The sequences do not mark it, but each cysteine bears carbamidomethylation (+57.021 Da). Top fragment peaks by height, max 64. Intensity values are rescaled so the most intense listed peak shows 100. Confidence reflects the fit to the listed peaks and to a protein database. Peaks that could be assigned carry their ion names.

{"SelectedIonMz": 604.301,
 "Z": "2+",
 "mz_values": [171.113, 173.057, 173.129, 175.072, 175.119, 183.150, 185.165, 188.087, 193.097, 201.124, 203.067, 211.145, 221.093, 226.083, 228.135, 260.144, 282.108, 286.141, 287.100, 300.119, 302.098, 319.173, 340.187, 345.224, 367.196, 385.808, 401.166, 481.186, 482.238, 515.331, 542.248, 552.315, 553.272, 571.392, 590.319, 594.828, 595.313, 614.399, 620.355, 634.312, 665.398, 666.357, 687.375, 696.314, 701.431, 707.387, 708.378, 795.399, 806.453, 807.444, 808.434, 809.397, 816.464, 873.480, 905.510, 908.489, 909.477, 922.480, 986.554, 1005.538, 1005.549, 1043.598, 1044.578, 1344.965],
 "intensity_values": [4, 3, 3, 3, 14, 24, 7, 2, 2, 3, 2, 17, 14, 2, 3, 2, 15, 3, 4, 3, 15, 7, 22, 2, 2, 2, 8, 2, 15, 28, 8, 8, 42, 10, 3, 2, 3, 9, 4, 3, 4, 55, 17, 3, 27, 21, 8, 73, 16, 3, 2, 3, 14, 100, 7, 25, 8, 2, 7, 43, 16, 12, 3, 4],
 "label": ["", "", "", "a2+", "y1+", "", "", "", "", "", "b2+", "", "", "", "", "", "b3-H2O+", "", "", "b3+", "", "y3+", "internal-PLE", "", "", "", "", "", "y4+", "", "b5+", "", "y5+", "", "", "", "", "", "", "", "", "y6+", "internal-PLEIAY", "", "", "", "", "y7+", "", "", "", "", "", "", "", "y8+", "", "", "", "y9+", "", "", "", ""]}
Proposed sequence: DSPLEIAYGSR (confidence 99%)
Monoisotopic mass: 1206.5881 Da
Share of listed intensity explained: 43%
Bonds covered: 8 of 10
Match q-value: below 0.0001
Organism: Verticillium dahliae

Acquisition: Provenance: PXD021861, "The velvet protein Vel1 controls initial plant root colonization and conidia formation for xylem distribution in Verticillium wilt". The sample was taken from Verticillium dahliae JR2. Sample conditions: strain: JR2; material: mycelium; medium: potato dextrose medium; time: 72 h growth; extract: GFP-Trap affinity pull-down. The digesting enzyme was trypsin. Which instrument? Q Exactive HF. Where isotope peaks gave a fragment's charge, it was converted to its singly charged m/z.